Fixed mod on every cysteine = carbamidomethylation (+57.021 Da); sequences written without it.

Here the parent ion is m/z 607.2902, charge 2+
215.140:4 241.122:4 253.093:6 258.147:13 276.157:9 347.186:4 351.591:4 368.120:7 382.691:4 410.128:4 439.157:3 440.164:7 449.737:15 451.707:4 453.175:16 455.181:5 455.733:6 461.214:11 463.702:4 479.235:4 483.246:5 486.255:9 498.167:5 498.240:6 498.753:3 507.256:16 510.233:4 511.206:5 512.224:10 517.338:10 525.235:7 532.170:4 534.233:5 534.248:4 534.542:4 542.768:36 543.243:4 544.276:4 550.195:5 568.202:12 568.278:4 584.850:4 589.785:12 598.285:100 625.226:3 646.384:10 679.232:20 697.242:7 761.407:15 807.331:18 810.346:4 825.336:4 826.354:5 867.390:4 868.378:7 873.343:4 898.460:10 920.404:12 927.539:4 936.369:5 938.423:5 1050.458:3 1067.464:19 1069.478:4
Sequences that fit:
* EADHDEKIEK	65%
* EADHDEKLEK	30%
The I/L forms fit the peaks equally well.
Assigned peaks (top candidate): int DH at 253.093, y2-H2O at 258.147, y2 at 276.157, int DHD at 368.120, int ADHD at 439.157, y7++ at 449.737, b4 at 453.175, int DEKI at 486.255, y8-H2O++ at 498.240, y8++ at 507.256, int HDEK at 510.233, y4 at 517.338, b9-H2O++ at 525.235, b9++ at 534.233, y9-NH3++ at 534.248, y9++ at 542.768, b5-H2O at 550.195, b5 at 568.202, prec-H2O++ at 598.285, y5 at 646.384, b6-H2O at 679.232, b6 at 697.242, y6 at 761.407, b7-H2O at 807.331, b7 at 825.336, y7 at 898.460, b8-H2O at 920.404, b8 at 938.423, b9 at 1067.464

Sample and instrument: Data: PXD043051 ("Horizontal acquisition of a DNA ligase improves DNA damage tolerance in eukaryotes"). Sample origin: Adineta vaga. Experimental condition: material: whole animal soluble protein extract. Digestion enzyme: trypsin. Mass spectrometer: timsTOF Pro.